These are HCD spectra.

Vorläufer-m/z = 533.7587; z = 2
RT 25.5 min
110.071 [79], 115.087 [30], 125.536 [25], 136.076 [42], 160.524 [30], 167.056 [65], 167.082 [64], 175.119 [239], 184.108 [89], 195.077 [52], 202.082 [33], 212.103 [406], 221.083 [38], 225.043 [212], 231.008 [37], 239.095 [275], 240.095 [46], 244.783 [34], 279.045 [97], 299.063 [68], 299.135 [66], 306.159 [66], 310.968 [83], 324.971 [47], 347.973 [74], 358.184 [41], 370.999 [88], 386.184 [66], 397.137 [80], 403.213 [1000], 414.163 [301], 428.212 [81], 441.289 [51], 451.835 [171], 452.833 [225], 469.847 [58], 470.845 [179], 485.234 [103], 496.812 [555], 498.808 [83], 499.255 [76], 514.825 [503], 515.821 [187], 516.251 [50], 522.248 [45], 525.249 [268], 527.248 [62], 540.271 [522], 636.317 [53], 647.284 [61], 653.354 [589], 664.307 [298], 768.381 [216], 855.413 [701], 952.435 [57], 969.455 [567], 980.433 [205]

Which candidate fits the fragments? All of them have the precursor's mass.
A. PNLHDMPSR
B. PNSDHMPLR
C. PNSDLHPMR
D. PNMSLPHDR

C fits best. Counting the matched b and y ions gives 6 for A, 10 for B, 15 for C and 6 for D.

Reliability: 99%
Fragment annotation: y3 at 403.21, y7 at 855.41, y5 at 653.35, y8 at 969.46, y4 at 540.27, b2 at 212.10, b4 at 414.16, b6 at 664.31, p-NH3^2 at 525.25, y1 at 175.12, y6 at 768.38, y8^2 at 485.23, a2 at 184.11, y7^2 at 428.21, b4-NH3 at 397.14, imm(H) at 110.07, a5 at 499.26, b3 at 299.14, y3-NH3 at 386.18, y2 at 306.16, b5 at 527.25, b6-NH3 at 647.28, y8-NH3 at 952.44, b2-NH3 at 195.08, internal NS at 202.08